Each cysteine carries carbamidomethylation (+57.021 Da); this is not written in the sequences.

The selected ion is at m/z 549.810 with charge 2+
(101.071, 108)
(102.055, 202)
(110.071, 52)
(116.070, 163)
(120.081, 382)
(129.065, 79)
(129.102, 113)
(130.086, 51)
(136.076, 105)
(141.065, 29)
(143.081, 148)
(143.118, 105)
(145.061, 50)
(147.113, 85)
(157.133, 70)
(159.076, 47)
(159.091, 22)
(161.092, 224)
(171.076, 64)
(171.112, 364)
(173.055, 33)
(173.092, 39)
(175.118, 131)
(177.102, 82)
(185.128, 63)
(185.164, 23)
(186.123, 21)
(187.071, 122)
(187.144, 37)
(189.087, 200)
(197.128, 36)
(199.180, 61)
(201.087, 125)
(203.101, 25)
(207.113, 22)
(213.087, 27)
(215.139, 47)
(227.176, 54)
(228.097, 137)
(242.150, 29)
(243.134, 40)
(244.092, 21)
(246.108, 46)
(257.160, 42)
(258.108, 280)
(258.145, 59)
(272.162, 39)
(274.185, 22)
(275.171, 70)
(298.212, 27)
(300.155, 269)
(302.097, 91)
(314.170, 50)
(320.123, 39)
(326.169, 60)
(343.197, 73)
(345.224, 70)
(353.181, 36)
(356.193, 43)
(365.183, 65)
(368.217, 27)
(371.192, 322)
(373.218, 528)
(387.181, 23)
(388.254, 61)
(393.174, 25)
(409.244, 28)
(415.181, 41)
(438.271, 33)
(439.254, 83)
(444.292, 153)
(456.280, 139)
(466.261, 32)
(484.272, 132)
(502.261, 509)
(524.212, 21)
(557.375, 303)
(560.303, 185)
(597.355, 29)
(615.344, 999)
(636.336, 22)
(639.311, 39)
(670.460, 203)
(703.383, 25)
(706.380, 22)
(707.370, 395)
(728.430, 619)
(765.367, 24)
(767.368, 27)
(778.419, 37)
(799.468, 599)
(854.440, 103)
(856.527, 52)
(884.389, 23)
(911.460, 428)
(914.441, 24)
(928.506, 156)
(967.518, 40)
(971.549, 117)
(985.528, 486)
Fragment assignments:
  175.12 y1
  373.22 y3
  502.26 y4
  615.34 y5
  728.43 y6
  799.47 y7
  928.51 y8
  985.53 y9
  171.11 b2
  300.16 b3
  371.19 b4
  484.27 b5
  597.36 b6
  356.19 y3-NH3
  967.52 y9-H2O
  353.18 b4-H2O
  466.26 b5-H2O
  143.12 a2
  272.16 a3
  343.20 a4
  456.28 a5
  157.13 internal AL-CO
  159.08 internal GE-CO
  173.09 internal EA-CO
  185.13 internal AL
  187.07 internal GE
  199.18 internal LL-CO
  201.09 internal EA
  215.14 internal LE-CO
  227.18 internal LL
  243.13 internal LE
  258.11 internal GEA
  298.21 internal ALL
  314.17 internal EAL
  102.06 imm. E
Shortlist:
1) LGEALLEPTR - firm, 99%
Chemical formula: C48H83N13O16
Calculated monoisotopic mass: 1097.6081 Da
Intensity explained: 56%
Backbone bonds with an ion: 8 of 9
Precursor neutral mass: 1097.605 Da
Residues the ladder does not order: P8-T9
Probably mixed in: STGFFGDIQK (2+), giving y1 147.11, b2 189.09, b3 246.11, y2 275.17, y3 388.25, b4 393.17, y5 560.30, y6 707.37, y7 854.44, y8 911.46

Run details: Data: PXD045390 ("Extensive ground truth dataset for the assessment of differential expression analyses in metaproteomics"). Peptides were generated by digestion with trypsin. The measurements used Orbitrap Exploris 480 as the mass spectrometer and HCD for fragmentation.